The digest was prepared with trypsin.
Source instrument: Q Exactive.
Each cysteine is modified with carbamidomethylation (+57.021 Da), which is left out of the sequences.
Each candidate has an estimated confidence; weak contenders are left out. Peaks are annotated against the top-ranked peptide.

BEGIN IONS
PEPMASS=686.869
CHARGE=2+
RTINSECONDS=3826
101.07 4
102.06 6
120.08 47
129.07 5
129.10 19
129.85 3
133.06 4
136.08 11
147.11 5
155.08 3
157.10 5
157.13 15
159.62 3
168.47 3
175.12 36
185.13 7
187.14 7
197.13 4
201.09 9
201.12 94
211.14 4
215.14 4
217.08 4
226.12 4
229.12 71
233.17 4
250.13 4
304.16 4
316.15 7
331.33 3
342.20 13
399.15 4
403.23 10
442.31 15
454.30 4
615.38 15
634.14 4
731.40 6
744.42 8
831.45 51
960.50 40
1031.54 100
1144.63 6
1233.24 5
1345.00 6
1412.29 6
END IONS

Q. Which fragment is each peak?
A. y1 at 175.12 | y2 at 304.16 | y3 at 403.23 | y5 at 615.38 | y6 at 744.42 | y7 at 831.45 | y8 at 960.50 | y9 at 1031.54 | y10 at 1144.63 | b2 at 229.12 | b3 at 342.20 | a2 at 201.12 | internal IA-CO at 157.13 | internal IA at 185.13 | internal AE at 201.09 | internal ES at 217.08 | internal SEV at 316.15 | E immonium at 102.06

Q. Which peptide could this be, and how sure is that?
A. DLIAESEVIVER, very high, 99%

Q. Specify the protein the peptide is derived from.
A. Uncharacterized protein (HMPREF9195_00334, A0AA87TFK4, Treponema medium), residues 99 to 110.

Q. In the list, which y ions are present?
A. y1, y2, y3, y5, y6, y7, y8, y9 and y10.

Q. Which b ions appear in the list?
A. b2 and b3.

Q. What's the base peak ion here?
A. Ion y9 is the peak at m/z 1031.54: the last 9 residues (AESEVIVER), charge 1+.